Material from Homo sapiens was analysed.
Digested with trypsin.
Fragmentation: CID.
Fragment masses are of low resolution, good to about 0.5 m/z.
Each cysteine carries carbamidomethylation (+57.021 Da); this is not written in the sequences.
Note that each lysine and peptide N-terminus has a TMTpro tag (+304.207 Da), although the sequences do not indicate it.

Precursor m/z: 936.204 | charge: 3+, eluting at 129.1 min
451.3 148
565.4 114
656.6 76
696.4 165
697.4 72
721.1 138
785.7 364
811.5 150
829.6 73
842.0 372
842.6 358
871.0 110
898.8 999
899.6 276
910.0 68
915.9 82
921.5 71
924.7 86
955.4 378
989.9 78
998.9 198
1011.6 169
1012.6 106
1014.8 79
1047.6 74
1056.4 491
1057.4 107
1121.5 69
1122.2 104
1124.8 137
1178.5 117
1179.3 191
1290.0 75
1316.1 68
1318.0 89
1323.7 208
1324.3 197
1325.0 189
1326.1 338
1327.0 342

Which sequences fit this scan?
FAINKEEEILLSDMNK - 99%

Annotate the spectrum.
y1 = 451.3, y2 = 565.4, b6++ = 656.6, y3 = 696.4, y3 iso1 = 697.4, b7++ = 721.1, b8++ = 785.7, y4 = 811.5, b9++ = 842.0, b10++ = 898.8, b11++ = 955.4, b12++ = 998.9, y6 = 1011.6, y6 iso1 = 1012.6, b13++ = 1056.4, b14++ = 1121.5, y7 = 1124.8, y15++ or b15++ = 1178.5

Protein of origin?
Bifunctional 3'-5' exonuclease/ATP-dependent helicase WRN (WRN, Q14191), residues 237 to 252.